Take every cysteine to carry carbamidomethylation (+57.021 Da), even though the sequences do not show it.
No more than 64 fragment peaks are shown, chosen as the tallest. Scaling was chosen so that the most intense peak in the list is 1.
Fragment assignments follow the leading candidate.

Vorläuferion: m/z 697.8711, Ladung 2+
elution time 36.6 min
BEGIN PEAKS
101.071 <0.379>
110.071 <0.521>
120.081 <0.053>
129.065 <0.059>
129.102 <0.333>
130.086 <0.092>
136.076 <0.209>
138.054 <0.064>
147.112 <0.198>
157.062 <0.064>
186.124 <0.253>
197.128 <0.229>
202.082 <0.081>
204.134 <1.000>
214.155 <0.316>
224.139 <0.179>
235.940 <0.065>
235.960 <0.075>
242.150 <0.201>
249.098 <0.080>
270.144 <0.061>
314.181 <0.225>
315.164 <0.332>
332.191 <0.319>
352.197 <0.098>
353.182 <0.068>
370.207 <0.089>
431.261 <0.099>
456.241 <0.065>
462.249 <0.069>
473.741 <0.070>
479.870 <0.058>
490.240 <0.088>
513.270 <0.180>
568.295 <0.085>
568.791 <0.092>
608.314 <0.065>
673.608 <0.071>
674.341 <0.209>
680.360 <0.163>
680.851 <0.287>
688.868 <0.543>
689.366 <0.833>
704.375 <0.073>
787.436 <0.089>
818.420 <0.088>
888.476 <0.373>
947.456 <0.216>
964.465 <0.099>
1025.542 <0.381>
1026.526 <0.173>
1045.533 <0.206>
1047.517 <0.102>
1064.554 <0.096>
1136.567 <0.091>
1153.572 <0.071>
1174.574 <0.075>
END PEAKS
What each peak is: 147.112 -> y1, 204.134 -> y2, 332.191 -> y3, 431.261 -> y4, 674.341 -> y6, 787.436 -> y7, 888.476 -> y8, 1025.542 -> y9, 513.270 -> y9++, 242.150 -> b2, 370.207 -> b3, 608.314 -> b5, 129.102 -> y1-H2O, 130.086 -> y1-NH3, 186.124 -> y2-H2O, 314.181 -> y3-H2O, 315.164 -> y3-NH3, 1136.567 -> y10-NH3, 568.295 -> y10-H2O++, 568.791 -> y10-NH3++, 224.139 -> b2-H2O, 352.197 -> b3-H2O, 353.182 -> b3-NH3, 490.240 -> b4-NH3, 704.375 -> b6-NH3, 818.420 -> b7-NH3, 947.456 -> b8-NH3, 473.741 -> b8-H2O++, 1045.533 -> b9-H2O, 1174.574 -> b10-NH3, 101.071 -> a1, 214.155 -> a2, 688.868 -> precursor-H2O++, 456.241 -> internal LNEV, 110.071 -> imm(H), 689.366 -> precursor-H2O++ 13C
Likeliest peptide: QLQHTLNEVQGK
Match confidence: 0.99
Mods: none
Molecular formula: C59H99N19O20
Theoretical neutral mass: 1393.7314 Da
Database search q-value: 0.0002
Precursor neutral mass: 1393.728 Da

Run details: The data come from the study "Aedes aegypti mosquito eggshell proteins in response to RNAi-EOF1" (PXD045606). Sample from Aedes aegypti aegypti. The sample: material: eggshell from mature ovarian follicles; extract: 6 M guanidine hydrochloride extraction, gel band; time: 4 days after blood meal. The digestion used trypsin. The mass spectrometer was Q Exactive Plus.